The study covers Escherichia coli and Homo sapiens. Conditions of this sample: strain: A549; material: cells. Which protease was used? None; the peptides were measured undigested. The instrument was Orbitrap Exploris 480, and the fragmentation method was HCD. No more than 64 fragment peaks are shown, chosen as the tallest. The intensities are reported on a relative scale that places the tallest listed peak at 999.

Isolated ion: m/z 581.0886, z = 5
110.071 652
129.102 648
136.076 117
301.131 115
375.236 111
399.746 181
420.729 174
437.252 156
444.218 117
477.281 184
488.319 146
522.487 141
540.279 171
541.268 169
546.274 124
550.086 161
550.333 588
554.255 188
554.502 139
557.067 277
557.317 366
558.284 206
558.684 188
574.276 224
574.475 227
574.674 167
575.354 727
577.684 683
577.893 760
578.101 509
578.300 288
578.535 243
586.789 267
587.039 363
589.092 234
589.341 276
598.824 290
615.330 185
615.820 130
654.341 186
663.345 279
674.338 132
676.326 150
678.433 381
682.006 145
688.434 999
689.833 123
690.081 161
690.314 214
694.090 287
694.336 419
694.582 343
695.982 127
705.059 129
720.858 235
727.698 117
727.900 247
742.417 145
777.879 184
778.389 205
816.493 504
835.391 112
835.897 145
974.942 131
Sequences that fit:
1. KADKDYHFKVDNDENEHQLSLRTV [99%]
Modified residues: none; Calculated mass: 2900.4053 Da; Precursor error: +0.5 ppm; Backbone bonds with an ion: 14 of 23; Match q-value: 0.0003; Source protein: Nucleophosmin (NPM1, P06748); Residues: 24-47; Species: Homo sapiens; Measured neutral mass: 2900.407 Da; Order taken from the database: K1-D5, F8-V10, N15-E16, R22-V24
Ion assignments: y6 688.434; y5 575.354; precursor-NH3^5+ 577.684; immonium H 110.071; y7 816.493; y10^2+ 598.824; y11^2+ 663.345; y12^2+ 720.858; b5 558.284; y11-H2O^2+ 654.341; y13^2+ 777.879; y8^2+ 477.281; y7-H2O^2+ 399.746; b5-H2O 540.279; b5-NH3 541.268; y4 488.319; y17^3+ 682.006; y14^2+ isotope 835.897; b11^2+ 674.338; b16^2+ 974.942; b17^3+ 695.982; y18^3+ 727.698; immonium Y 136.076; y14^2+ 835.391; y3 375.236